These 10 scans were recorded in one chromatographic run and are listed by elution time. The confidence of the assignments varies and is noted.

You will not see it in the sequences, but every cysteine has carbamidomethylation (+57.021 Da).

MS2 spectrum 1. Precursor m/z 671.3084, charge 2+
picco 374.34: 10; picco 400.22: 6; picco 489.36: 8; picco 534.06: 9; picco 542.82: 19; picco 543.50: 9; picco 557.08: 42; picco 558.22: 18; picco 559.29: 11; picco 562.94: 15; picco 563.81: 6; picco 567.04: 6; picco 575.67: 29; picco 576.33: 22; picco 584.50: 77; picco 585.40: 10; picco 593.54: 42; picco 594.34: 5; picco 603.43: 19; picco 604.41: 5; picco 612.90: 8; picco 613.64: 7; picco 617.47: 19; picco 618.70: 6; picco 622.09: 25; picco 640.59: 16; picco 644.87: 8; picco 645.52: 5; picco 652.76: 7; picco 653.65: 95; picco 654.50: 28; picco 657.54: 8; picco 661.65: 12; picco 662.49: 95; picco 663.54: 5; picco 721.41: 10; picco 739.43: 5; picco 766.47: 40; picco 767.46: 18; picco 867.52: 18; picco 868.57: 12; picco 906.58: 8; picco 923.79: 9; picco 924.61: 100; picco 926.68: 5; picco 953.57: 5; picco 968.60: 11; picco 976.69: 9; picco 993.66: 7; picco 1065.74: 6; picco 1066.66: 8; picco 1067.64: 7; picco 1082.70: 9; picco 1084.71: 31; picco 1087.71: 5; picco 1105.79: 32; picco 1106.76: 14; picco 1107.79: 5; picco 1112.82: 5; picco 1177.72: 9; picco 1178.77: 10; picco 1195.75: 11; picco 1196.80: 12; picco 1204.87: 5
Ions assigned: y_4 489.36, y_5 603.43, y_6 766.47, y_7 867.52, y_8 924.61, y_9 1084.71, y_9 2+ 542.82, y_10 2+ 593.54, y_11 2+ 622.09, b_6 576.33, b_7 739.43, b_11 1195.75, y_9-H2O 1066.66, y_10-H2O 2+ 584.50, y_11-H2O 2+ 612.90, b_4-H2O 400.22, b_7-H2O 721.41, p-H2O 2+ 662.49, y_5 isotope 604.41, y_6 isotope 767.46, y_7 isotope 868.57
Top candidate: VGTCGTYNNDIK
Probability: 99%
Lower-ranked matches: none found

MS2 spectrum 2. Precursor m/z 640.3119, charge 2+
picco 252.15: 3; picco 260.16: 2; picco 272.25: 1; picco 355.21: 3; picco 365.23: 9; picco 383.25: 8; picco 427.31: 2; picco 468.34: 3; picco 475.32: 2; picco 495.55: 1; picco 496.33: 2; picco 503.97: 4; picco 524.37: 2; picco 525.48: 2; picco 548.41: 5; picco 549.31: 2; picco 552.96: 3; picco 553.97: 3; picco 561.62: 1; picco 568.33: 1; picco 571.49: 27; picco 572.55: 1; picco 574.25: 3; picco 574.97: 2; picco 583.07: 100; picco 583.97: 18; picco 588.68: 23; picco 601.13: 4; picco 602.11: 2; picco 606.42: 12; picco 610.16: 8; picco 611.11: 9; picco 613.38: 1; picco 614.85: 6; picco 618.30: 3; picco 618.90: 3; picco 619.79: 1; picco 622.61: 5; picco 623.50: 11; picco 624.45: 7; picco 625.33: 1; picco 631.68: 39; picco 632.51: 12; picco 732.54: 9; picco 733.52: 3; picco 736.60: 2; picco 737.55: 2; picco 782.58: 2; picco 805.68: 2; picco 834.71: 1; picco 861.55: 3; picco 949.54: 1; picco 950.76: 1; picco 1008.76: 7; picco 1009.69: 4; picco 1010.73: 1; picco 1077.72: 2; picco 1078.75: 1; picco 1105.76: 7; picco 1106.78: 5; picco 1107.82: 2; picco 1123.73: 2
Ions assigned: y_4 468.34, y_6 732.54, y_7 861.55, y_8 1008.76, y_9 2+ 583.07, b_4 548.41, b_9 1105.76, b_4 isotope 549.31, y_6 isotope 733.52, y_8 isotope 1009.69, b_9 isotope 1106.78
Top candidate: DRFETYHGVR
Probability: 95%
Lower-ranked matches: none found

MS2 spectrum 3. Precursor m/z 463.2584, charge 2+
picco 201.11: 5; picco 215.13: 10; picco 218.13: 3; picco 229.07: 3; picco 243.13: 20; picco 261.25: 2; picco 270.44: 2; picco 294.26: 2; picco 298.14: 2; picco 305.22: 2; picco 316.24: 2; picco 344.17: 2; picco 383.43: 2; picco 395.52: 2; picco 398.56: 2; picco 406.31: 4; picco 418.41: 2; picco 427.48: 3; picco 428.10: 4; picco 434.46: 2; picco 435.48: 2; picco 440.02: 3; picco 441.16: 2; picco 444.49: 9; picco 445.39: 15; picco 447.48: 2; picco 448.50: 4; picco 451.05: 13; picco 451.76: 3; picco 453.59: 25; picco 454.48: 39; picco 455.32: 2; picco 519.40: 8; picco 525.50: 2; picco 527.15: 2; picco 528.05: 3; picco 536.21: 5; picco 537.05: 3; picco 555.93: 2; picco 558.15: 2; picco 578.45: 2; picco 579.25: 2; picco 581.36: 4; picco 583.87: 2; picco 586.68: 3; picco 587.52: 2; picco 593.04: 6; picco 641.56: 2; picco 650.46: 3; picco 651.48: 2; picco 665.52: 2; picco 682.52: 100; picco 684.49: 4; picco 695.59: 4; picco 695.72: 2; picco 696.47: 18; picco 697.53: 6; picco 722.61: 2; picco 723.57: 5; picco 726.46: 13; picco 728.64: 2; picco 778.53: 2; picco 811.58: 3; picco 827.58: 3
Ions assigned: none made
Top candidate: unknown

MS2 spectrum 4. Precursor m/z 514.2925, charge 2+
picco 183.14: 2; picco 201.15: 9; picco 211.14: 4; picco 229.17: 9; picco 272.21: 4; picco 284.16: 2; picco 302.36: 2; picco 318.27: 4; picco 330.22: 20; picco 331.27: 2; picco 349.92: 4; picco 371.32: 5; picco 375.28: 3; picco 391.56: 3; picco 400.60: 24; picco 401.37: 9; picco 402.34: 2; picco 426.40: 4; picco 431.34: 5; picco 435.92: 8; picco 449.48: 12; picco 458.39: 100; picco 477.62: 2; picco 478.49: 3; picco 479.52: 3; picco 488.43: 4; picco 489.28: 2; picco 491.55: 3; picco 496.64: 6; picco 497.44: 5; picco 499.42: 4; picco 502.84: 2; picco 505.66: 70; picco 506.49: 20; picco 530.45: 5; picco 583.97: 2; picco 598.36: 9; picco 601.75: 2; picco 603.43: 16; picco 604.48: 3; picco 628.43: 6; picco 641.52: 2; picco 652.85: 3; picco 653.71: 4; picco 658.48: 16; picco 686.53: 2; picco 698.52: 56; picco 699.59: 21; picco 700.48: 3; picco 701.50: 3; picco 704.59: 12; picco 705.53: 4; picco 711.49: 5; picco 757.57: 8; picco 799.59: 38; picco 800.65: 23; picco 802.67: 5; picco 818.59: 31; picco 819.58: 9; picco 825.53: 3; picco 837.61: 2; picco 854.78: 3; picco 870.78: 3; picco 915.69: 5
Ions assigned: y_3 375.28, y_4 488.43, y_6 698.52, y_7 799.59, y_7 2+ 400.60, b_2 229.17, b_3 330.22, b_2-H2O 211.14, a_2 201.15, a_3 302.36, p-H2O 2+ 505.66, y_6 isotope 699.59, y_7 isotope 800.65
Top candidate: DITPLLNNK
Probability: 40%
Lower-ranked matches: none found

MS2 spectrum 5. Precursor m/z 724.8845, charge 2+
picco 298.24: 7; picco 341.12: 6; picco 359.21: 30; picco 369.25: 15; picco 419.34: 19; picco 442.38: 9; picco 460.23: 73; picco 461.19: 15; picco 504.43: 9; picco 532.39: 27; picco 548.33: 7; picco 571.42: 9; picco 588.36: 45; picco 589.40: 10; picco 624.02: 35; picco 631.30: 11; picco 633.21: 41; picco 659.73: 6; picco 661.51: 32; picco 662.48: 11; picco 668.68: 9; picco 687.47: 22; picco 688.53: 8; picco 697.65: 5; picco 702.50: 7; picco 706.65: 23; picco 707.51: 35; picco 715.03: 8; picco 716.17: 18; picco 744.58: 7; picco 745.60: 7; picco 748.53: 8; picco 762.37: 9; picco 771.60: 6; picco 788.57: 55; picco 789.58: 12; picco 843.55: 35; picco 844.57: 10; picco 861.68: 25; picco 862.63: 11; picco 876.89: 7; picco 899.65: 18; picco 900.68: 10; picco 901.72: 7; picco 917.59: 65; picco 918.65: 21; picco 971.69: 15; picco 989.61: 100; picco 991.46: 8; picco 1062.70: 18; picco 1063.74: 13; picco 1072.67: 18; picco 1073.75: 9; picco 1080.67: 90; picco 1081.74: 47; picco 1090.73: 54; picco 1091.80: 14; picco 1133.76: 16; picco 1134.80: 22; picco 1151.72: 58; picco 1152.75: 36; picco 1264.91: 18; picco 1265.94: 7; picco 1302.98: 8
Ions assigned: none made
Top candidate: unknown

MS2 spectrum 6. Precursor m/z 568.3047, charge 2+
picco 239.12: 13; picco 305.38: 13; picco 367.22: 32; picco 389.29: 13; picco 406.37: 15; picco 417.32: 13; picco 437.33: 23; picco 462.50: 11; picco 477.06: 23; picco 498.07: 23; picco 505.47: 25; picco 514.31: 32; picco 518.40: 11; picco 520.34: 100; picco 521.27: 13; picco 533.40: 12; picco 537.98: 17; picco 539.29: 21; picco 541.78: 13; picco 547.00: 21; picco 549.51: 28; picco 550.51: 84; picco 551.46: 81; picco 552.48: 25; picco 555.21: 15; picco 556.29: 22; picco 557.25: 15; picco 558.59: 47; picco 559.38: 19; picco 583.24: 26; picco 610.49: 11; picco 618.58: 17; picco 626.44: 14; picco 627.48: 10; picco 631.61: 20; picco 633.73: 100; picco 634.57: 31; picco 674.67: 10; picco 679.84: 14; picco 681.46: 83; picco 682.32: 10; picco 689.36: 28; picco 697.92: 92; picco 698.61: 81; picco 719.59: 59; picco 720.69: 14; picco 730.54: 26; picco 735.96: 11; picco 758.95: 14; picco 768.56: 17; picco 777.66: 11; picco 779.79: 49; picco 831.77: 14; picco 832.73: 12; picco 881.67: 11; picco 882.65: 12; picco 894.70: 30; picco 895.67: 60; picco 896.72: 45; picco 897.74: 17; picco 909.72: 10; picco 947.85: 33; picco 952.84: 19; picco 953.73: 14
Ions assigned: y_3 305.38, y_4 406.37, y_5 505.47, y_6 618.58, y_7 719.59, y_9 947.85, b_4 417.32, b_5 518.40, b_6 631.61, b_7 730.54, a_4 or y_4-NH3 389.29, y_7 isotope 720.69
Top candidate: GMDITIVTSAK
Probability: 85%
Lower-ranked matches: none found

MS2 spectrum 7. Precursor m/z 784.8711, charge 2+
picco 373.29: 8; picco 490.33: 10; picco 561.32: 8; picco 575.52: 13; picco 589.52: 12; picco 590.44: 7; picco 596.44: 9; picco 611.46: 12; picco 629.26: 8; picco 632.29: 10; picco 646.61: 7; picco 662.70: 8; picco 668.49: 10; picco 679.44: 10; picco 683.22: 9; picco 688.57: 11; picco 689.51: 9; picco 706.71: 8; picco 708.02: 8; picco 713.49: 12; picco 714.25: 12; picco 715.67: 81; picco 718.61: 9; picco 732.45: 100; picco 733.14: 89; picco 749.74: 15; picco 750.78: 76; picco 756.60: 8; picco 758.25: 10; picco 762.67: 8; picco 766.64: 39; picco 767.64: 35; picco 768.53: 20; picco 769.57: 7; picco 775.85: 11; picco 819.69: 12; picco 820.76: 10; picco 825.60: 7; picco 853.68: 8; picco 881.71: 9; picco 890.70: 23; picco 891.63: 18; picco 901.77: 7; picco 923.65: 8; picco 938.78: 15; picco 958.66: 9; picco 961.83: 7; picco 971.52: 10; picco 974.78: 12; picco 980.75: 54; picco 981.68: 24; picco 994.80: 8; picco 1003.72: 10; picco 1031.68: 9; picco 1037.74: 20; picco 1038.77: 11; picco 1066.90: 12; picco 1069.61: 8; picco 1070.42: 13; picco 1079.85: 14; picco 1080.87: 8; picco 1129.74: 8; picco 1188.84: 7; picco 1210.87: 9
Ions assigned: none made
Top candidate: unassigned

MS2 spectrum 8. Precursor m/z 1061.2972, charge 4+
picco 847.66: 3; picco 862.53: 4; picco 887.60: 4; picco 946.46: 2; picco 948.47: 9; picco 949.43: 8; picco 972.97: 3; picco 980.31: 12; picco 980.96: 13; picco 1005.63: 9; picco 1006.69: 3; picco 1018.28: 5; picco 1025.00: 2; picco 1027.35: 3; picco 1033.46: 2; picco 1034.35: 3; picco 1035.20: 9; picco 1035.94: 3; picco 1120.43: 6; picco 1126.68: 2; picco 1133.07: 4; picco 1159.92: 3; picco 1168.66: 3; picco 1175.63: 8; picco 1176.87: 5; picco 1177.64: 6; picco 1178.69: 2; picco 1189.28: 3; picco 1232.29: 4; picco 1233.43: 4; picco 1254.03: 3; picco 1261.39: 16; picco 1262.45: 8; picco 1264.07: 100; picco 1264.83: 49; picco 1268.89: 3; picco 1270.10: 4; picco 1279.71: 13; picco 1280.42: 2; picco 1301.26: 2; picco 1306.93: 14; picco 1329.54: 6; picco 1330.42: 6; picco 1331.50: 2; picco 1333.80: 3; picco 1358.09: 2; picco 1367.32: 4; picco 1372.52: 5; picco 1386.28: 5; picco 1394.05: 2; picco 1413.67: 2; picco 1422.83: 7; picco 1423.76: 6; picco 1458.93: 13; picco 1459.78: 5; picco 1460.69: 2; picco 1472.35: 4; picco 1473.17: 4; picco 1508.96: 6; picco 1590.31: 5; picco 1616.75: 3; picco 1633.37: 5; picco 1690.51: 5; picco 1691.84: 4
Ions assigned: y_22 2+ 1232.29, y_28 3+ 1005.63, b_20 2+ 1035.20, b_28 3+ 980.31
Top candidate: LNVKPESVQAYVAGEHGDSSVAIWSQANIMGRPILDYVK
Probability: 70%
Lower-ranked matches: none found

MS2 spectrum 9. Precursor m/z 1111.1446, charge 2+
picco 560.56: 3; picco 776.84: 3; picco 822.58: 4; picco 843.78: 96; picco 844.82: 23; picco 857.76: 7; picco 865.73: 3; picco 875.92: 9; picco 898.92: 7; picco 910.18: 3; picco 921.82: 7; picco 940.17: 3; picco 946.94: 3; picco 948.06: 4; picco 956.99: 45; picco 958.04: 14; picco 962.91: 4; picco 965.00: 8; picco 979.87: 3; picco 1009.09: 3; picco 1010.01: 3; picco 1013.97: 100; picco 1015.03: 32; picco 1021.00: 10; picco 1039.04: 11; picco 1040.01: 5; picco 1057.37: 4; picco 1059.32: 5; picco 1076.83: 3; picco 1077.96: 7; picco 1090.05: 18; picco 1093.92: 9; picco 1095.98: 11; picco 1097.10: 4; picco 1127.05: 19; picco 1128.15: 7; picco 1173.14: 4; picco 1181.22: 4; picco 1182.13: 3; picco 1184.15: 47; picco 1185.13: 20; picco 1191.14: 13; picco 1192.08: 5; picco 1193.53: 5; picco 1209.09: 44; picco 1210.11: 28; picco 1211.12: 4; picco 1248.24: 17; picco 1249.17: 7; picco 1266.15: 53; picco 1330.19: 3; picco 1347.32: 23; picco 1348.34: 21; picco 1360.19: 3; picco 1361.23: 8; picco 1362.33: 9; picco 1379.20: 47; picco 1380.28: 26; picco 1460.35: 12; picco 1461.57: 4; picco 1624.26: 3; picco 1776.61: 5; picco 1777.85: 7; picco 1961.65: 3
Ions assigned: y_8 843.78, y_9 956.99, y_10 1013.97, y_11 1127.05, y_12 1184.15, y_14 1460.35, y_18 2+ 962.91, b_8 875.92, b_9 1039.04, b_10 1095.98, b_11 1209.09, b_12 1266.15, b_13 1379.20, y_13-NH3 1330.19, b_8-H2O 857.76, b_9-H2O 1021.00, b_10-H2O 1077.96, b_11-H2O 1191.14, b_13-H2O 1361.23, y_8 isotope 844.82, y_9 isotope 958.04, y_10 isotope 1015.03, b_9 isotope 1040.01, b_10 isotope 1097.10, y_11 isotope 1128.15, y_12 isotope 1185.13, b_11 isotope 1210.11, b_13 isotope 1380.28
Top candidate: VVVSLTYIYGIGLPTAQSVLK
Probability: 90%
Lower-ranked matches: none found

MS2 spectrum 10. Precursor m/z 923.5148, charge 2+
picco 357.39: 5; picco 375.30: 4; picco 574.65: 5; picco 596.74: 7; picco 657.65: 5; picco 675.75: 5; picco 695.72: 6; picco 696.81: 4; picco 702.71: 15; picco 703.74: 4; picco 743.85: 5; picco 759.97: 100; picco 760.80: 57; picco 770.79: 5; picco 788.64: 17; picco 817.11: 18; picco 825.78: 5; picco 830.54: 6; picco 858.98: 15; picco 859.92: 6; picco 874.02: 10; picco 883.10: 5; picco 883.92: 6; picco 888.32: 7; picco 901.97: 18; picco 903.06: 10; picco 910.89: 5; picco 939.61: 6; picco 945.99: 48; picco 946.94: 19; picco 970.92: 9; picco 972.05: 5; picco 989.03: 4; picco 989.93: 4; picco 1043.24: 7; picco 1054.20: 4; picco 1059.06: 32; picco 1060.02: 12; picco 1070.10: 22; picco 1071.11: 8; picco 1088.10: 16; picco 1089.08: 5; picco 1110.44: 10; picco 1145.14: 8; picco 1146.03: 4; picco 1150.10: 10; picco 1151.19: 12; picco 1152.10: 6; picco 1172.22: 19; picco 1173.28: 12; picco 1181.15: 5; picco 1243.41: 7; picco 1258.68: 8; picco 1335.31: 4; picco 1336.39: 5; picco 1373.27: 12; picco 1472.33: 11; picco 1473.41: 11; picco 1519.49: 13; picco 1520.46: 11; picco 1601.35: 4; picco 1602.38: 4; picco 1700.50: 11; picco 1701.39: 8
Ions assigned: y_6 702.71, y_8 858.98, y_9 945.99, y_10 1059.06, b_6 675.75, b_7 788.64, b_8 901.97, b_9 989.03, b_10 1088.10, b_6-H2O 657.65, b_7-H2O 770.79, b_8-H2O 883.92, b_9-H2O 970.92, y_6 isotope 703.74, y_8 isotope 859.92, b_8 isotope 903.06, y_9 isotope 946.94, b_9-H2O isotope 972.05, y_10 isotope 1060.02, b_10 isotope 1089.08
Top candidate: VDIPSYLLSVGDLVEVK
Probability: 90%
Lower-ranked matches: none found

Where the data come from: Species in the dataset: Mycoplasmoides genitalium G37 and Mycoplasma mycoides subsp. capri str. GM12. The study tests whether the surface protein hexosylation system, which uses hexoses cleaved from exogenous oligosaccharides, is conserved in minimal-genome mycoplasmas, including the synthetic minimal bacterium JCVI-Syn3A. Membrane-enriched proteins were digested and analysed by LC-MS/MS to find hexosylated peptides and sites. The sample: strain: JCVI-Syn3A; material: membrane-enriched cell fraction; genotype: synthetic minimal genome; medium: SP4 medium with 3 mg/mL maltose; time: stationary phase; extract: trypsin/Lys-C digest, C18 cleanup. The protease used was trypsin. The mass spectrometer was LTQ Orbitrap Velos Pro. Fragments were measured at unit resolution, so match them within 0.5 m/z.